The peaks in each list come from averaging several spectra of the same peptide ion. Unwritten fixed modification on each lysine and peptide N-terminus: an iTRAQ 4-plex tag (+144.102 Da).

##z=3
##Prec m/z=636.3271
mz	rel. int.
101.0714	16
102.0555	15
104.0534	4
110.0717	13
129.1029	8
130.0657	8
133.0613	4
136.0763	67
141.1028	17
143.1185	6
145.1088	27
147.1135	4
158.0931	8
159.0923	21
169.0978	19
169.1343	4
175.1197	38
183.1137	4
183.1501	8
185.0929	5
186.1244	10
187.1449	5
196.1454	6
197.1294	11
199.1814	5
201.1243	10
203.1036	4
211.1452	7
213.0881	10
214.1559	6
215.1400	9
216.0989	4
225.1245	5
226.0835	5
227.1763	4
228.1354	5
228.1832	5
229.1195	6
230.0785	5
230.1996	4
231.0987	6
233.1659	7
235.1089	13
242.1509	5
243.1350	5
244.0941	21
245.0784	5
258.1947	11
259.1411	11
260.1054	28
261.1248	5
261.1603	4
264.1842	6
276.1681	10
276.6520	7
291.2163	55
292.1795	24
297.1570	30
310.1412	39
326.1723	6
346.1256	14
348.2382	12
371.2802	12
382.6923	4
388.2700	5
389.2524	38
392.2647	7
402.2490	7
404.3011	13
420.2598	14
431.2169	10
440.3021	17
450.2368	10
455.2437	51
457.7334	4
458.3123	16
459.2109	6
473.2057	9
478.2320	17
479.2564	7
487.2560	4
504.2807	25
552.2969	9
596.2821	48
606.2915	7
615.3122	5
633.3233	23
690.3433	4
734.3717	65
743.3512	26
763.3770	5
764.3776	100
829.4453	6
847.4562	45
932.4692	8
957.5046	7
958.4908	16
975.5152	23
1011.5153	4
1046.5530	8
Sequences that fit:
1. FYPPDPAQLTEDITR | 99%
Calculated mass: 1905.9594 Da
Intensity explained: 64%
Ions assigned: 175.1197 [y1], 276.1681 [y2], 389.2524 [y3], 504.2807 [y4], 633.3233 [y5], 734.3717 [y6], 847.4562 [y7], 975.5152 [y8], 1046.5530 [y9], 292.1795 [b1], 455.2437 [b2], 552.2969 [b3], 764.3776 [b5], 932.4692 [b7], 158.0931 [y1-NH3], 259.1411 [y2-NH3], 186.1244 [y3-H2O++], 487.2560 [y4-NH3], 615.3122 [y5-H2O], 829.4453 [y7-H2O], 957.5046 [y8-H2O], 958.4908 [y8-NH3], 479.2564 [y8-H2O++], 264.1842 [a1], 141.1028 [int PA-CO], 169.0978 [int PA], 185.0929 [int PD-CO], 187.1449 [int LT-CO], 197.1294 [int LT-H2O], 201.1243 [int DI-CO], 203.1036 [int TE-CO], 213.0881 [int PD], 214.1559 [int QL-CO], 215.1400 [int LT], 229.1195 [int DI], 231.0987 [int TE], 242.1509 [int QL], 245.0784 [int ED], 261.1248 [int YP], 297.1570 [int PAQ], 310.1412 [int PPD], 346.1256 [int TED], 459.2109 [int LTED], 473.2057 [int YPPD], 478.2320 [int PPDPA], 606.2915 [int PPDPAQ], 101.0714 [immonium Q], 102.0555 [immonium E], 136.0763 [immonium Y], 145.1088 [cleaved tag]

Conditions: Organism of origin: Plasmodium falciparum. Fragmentation used: HCD.